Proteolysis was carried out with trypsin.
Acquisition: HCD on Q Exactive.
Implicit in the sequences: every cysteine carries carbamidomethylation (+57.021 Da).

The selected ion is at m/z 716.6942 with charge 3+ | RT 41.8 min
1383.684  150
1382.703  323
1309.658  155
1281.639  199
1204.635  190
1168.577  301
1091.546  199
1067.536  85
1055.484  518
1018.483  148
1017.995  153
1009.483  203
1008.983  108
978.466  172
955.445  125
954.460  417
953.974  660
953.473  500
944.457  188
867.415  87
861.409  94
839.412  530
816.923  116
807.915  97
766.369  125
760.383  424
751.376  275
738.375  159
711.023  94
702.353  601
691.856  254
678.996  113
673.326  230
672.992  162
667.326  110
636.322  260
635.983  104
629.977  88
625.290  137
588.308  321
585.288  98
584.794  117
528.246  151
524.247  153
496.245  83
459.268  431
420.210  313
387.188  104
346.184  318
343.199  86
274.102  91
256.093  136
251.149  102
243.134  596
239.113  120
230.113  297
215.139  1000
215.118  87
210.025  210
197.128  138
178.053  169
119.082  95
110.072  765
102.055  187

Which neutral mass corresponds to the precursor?
Taking the proton mass 1.00728 off the m/z and then multiplying by 3 gives 2147.061 Da.

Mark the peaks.
215.139 a2; 110.072 imm(H); 953.974 y18²⁺ 13C; 702.353 y7; 243.134 b2; 839.412 y8; 1055.484 y10; 953.473 y18²⁺; 459.268 y5; 760.383 y14²⁺; 1382.703 y13; 588.308 y6; 346.184 y4; 420.210 y8²⁺; 1168.577 y11; 751.376 y14-H2O²⁺; 691.856 y13²⁺; 1009.483 y19-NH3²⁺; 1281.639 y12; 944.457 y18-H2O²⁺; 102.055 imm(E); 978.466 b19-H2O²⁺; 738.375 a7; 1309.658 b12; 1017.995 y19²⁺; 528.246 y10²⁺; 256.093 int. EGS-H2O; 766.369 b7; 239.113 int. HT; 584.794 y11²⁺; 816.923 y15²⁺; 678.996 y19³⁺; 1008.983 y19-H2O²⁺; 635.983 y18³⁺; 387.188 b4; 251.149 int. LH; 807.915 y15-H2O²⁺; 711.023 precursor-NH3³⁺; 274.102 int. EGS; 867.415 b8; 215.118 y2-NH3

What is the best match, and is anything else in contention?
LEGSELHTLITDHNELGGGR
Certainty: 99%
Alternative assignments: nothing close